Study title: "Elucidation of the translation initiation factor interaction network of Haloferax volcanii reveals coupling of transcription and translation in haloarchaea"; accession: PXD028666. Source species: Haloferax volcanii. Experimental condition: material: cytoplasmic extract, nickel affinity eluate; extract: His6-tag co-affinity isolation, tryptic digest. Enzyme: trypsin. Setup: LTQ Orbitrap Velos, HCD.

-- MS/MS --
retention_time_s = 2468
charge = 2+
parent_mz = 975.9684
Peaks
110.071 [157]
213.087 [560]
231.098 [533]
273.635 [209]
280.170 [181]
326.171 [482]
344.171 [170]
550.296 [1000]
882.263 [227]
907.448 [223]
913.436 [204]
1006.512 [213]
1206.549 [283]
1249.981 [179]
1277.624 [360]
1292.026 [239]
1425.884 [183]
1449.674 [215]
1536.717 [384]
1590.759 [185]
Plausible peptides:
1. ETIASGDAEAVLEDLRDF - 0.90
Modifications: none
Molecular formula: C83H131N21O33
Monoisotopic mass: 1949.9218 Da
Error: +0.2 ppm
Explained intensity: 67%
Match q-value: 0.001
Measured neutral mass: 1949.922 Da
Stretches of unproven order: E1-T2, I3-A4, G6-D7, A8-A10, L12-D14, L15-F18
Peak labels: b2-H2O (213.09) | b2 (231.10) | b3-H2O (326.17) | y4 (550.30) | y7 (907.45) | y8 (1006.51) | y11 (1277.62) | y13 (1449.67) | y14 (1536.72) | y15-NH3 (1590.76)